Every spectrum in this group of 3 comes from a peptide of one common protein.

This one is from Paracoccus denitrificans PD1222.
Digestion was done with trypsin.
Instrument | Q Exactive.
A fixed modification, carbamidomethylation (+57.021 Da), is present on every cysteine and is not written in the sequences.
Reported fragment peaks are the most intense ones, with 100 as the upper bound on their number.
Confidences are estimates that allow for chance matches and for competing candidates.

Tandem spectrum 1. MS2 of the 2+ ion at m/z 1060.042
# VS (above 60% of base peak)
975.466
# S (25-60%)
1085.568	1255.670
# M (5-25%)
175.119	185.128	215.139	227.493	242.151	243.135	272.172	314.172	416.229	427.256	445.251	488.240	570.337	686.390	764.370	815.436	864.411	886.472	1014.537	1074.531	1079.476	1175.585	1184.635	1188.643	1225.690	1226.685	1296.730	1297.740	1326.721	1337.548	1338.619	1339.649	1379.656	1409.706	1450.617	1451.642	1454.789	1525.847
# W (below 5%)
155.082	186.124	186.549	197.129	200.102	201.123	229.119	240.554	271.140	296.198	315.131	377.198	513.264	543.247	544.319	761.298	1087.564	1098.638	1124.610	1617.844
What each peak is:
175.119 y1 +R
445.251 y4 +AQA
544.319 y5 +V
686.390 y7 +AA
815.436 y8 +E
886.472 y9 +A
1014.537 y10 +Q
1085.568 y11 +A
1184.635 y12 +V
1255.670 y13 +A
1326.721 y14 +A
1454.789 y15 +Q
1617.844 y16 +Y
229.119 b2 +ID
864.411 b8
201.123 a2
200.102 internal QA
242.151 internal AAV
271.140 internal QAA
Best match: IDATTYQAAVAQAEAAVAQAR
Match probability: 0.99
Also possible: none

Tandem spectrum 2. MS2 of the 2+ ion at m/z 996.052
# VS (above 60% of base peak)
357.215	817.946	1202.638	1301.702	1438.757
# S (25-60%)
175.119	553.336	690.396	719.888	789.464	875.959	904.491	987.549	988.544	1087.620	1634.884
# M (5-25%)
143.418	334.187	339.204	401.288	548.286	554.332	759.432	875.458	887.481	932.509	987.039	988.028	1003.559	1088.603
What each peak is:
175.119 y1 +R
401.288 y3 +LI
759.432 y7
988.544 y9 +TQ
1087.620 y10 +V
1202.638 y11 +D
1301.702 y12 +V
1438.757 y13 +H
719.888 y13++
1634.884 y15 +PV
817.946 y15++
875.458 y16++ +D
357.215 b3 +KLD
553.336 b5 +PV
690.396 b6 +H
789.464 b7 +V
904.491 b8 +D
1003.559 b9 +V
339.204 b3-H2O
987.039 prec-H2O++
987.549 prec-NH3++
334.187 internal PVH
548.286 internal PVHVD
Best match: KLDPVHVDVTQSAAELIR
Match probability: 0.99
Also possible: none

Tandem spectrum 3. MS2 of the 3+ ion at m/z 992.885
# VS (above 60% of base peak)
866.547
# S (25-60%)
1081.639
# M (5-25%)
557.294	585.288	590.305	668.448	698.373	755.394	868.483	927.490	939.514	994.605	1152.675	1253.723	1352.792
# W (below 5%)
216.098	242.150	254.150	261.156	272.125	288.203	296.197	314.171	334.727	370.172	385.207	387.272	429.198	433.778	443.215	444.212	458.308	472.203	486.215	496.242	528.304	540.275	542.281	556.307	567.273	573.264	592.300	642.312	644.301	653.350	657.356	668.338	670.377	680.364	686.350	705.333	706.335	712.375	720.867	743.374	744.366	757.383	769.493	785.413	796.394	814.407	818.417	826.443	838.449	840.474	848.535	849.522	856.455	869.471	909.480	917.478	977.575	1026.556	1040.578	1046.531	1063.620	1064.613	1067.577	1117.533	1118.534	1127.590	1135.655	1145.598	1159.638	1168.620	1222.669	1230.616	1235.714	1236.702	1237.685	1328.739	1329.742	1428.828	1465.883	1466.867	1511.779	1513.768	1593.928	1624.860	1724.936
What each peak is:
288.203 y2 +IR
387.272 y3 +V
458.308 y4 +A
668.448 y6 +PL
334.727 y6++
769.493 y7 +T
866.547 y8 +P
433.778 y8++
994.605 y9 +Q
1081.639 y10 +S
1152.675 y11 +A
1253.723 y12 +T
1352.792 y13 +V
1465.883 y14 +L
1593.928 y16 +GA
314.171 b3 +AEL
429.198 b4 +D
486.215 b5 +G
585.288 b6 +V
698.373 b7 +I
755.394 b8 +G
868.483 b9 +L
939.514 b10 +A
1067.577 b11 +Q
1168.620 b12 +T
1511.779 b16
1624.860 b17 +L
848.535 y8-H2O
849.522 y8-NH3
977.575 y9-NH3
1063.620 y10-H2O
1064.613 y10-NH3
1135.655 y11-NH3
1235.714 y12-H2O
1236.702 y12-NH3
567.273 b6-H2O
680.364 b7-H2O
557.294 a6
670.377 a7
216.098 internal SQ
242.150 internal GLA
272.125 internal DGV
385.207 internal LDGV
Best match: AELDGVIGLAQTSQGALVTASQPTPLAVIR
Match probability: 0.99
Also possible: none

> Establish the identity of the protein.
Efflux transporter, RND family, MFP subunit (Pden_1780, A1B2Y3).

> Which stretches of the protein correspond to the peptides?
IDATTYQAAVAQAEAAVAQAR (94-114), AELDGVIGLAQTSQGALVTASQPTPLAVIR (176-205), KLDPVHVDVTQSAAELIR (206-223).

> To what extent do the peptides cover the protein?
The protein has 451 residues and they cover 69 of them (15%).